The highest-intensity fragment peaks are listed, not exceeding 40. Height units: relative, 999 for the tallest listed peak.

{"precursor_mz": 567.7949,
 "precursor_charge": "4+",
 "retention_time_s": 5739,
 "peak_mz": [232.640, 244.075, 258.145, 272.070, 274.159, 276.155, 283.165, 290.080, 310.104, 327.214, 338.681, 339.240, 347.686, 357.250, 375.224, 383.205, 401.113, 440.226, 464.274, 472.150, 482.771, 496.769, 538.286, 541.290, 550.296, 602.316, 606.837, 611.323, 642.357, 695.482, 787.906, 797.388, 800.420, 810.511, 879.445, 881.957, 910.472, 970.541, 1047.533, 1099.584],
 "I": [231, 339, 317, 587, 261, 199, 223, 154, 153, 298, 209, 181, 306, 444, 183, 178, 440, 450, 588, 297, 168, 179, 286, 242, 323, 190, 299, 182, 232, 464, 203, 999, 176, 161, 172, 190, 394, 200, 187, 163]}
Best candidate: RVAHTEAGGITQHIGAYMVEK
Probability: 0.99
Competing matches: none in contention
PTMs: none | Error: +1.1 ppm | Backbone bonds with an ion: 14 of 20 | Protein: Translation initiation factor IF-2 (infB, P55972) | Position in protein: 469-489 | Taxon: Helicobacter pylori | Precursor neutral mass: 2267.150 Da
Assignments:
m/z 797.388: y7
m/z 464.274: b4
m/z 440.226: b9^2+
m/z 910.472: y8
m/z 258.145: y2-H2O
m/z 347.686: b6^2+
m/z 327.214: b3
m/z 538.286: b11-H2O^2+
m/z 274.159: b5-H2O^2+
m/z 232.640: b4^2+
m/z 283.165: b5^2+
m/z 338.681: b6-H2O^2+
m/z 787.906: y15^2+
m/z 276.155: y2
m/z 881.957: b17^2+
m/z 602.316: b12-H2O^2+
m/z 1047.533: y9
m/z 375.224: y3
m/z 611.323: b12^2+
m/z 496.769: b10^2+
m/z 383.205: b7^2+
m/z 800.420: b16^2+
m/z 879.445: b9

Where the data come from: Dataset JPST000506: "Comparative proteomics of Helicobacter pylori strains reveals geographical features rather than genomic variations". Conditions of this sample: organism: Helicobacter pylori. The proteins had been digested by trypsin.